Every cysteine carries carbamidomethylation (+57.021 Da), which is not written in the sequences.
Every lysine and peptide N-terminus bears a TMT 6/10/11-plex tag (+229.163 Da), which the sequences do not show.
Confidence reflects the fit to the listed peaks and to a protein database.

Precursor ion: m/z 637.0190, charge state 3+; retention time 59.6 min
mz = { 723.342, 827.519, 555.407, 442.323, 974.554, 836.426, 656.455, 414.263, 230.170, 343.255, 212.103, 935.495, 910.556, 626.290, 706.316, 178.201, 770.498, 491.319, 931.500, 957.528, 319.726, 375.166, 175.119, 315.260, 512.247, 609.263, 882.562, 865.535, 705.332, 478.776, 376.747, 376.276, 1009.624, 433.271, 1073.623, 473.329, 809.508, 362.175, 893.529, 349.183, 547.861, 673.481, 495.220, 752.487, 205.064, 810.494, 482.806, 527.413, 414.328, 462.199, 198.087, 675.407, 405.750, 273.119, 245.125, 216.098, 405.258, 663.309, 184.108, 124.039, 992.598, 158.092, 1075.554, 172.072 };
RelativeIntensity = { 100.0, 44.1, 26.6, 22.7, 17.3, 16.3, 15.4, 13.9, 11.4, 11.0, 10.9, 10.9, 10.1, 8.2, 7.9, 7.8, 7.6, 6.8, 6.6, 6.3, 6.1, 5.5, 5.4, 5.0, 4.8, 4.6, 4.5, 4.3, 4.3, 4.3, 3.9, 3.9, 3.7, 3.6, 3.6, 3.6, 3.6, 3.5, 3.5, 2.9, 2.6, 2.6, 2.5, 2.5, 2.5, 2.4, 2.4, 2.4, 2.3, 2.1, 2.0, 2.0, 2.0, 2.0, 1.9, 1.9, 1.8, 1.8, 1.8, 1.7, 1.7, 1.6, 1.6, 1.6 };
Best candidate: LVITNGM(+15.99)VIPNYSSR (prob. 99%)
Modifications: oxidation on M7 | Molecular formula: C81[13C]4H142N21[15N]O25S | Calculated mass: 1908.0342 Da | Error: +0.5 ppm | Cleavages seen: 13 of 14 | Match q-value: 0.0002 | Protein match: Urocanate hydratase (Uroc1, Q8VC12) | Location: 174-188 | Organism: Mus musculus | Measured neutral mass: 1908.035 Da | Residues whose order the peaks leave open: none
Fragment ions:
723.342  y6
827.519  b6
555.407  b3
442.323  b2
974.554  b7
836.426  y7
656.455  b4
230.170  intact tag
343.255  b1
212.103  int PN
935.495  y8
910.556  b7-CH4SO
626.290  y5
706.316  y6-NH3
770.498  b5
957.528  b7-NH3
375.166  int PNY
175.119  y1
315.260  a1
512.247  y4
609.263  y5-NH3
705.332  y6-H2O
1009.624  b8-CH4SO
1073.623  b8
809.508  b6-H2O
362.175  y6 2+
349.183  y3
495.220  y4-NH3
752.487  b5-H2O
205.064  int GM(+15.99)
810.494  b6-NH3
527.413  a3
414.328  a2
462.199  int PNYS
198.087  int TN-H2O
273.119  int TNG
245.125  y2-NH3
216.098  int TN
184.108  int PN-CO
158.092  y1-NH3
1075.554  y10-CH4SO
172.072  int NG

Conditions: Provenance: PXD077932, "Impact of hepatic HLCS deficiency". The sample comes from Mus musculus. Experimental condition: run type: fraction series; material: liver; genotype: Hlcs floxed; time: 24 h fasted; tmt mix: eGFP-injected control and iCre-injected Hlcs liver knockout; fraction: 11. The digesting enzyme was trypsin. Precursors were fragmented using HCD; instrument: Orbitrap Fusion Lumos.